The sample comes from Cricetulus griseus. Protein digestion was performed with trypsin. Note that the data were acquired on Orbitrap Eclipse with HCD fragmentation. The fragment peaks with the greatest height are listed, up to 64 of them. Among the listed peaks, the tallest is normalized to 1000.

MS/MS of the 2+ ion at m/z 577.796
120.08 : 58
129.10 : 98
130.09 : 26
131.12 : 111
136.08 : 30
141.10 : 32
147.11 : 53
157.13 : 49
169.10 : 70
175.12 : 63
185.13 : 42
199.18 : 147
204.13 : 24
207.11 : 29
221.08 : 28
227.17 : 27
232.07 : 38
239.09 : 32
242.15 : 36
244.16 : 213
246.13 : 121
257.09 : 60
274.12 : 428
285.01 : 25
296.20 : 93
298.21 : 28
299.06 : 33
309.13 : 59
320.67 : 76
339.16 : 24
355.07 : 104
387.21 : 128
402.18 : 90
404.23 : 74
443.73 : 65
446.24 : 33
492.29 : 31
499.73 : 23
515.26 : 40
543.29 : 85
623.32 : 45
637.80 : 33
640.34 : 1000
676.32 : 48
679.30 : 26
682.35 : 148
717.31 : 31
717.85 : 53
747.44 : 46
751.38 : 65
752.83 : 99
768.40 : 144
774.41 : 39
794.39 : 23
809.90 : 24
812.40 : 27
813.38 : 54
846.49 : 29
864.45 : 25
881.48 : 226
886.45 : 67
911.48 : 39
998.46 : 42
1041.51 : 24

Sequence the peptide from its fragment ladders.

The precursor is at m/z 577.796, its charge is 2+, and its neutral mass is 1153.577 Da.

Series: y; read from: C-terminus; start: water plus a proton (19.018):
y1 175.12: +156.10 = R
y? 446.24: +271.12 = possibly D + R
y? 543.29: +97.05 = P
y? 640.34: +97.05 = P
y? 768.40: +128.06 = Q
y? 881.48: +113.08 = L/I
y? 1041.51: +160.03 = C(+57.02)
From the last y ion to the whole peptide (MH+): 113.07 = L/I

b fragments, read from the N-terminus, starting with one proton (1.007):
b2 274.12: +273.11 = possibly C(+57.02) + L/I, or S + W
b3 387.21: +113.09 = L/I
b4 515.26: +128.05 = Q

So far the sequence reads LC[+57.0215]LQPP(271.12 Da)R, with masses in place of the unread parts. Each L may be isoleucine.

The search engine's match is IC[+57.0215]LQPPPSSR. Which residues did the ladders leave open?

271.12 = PSS (calculated 271.117)
Whole peptide: calculated 1153.591 Da, measured 1153.577.

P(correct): 90%
Explained peaks: y1 +R at 175.12; y4 +PSS at 446.24; y5 +P at 543.29; y6 +P at 640.34; y6++ at 320.67; y7 +Q at 768.40; y8 +L at 881.48; y9 +C[+57.0215] at 1041.51; b2 +IC[+57.0215] at 274.12; b3 +L at 387.21; b4 +Q at 515.26; y6-NH3 at 623.32; y7-NH3 at 751.38; y8-NH3 at 864.45; a2 at 246.13; int LQ at 242.15; int C[+57.0215]LQ at 402.18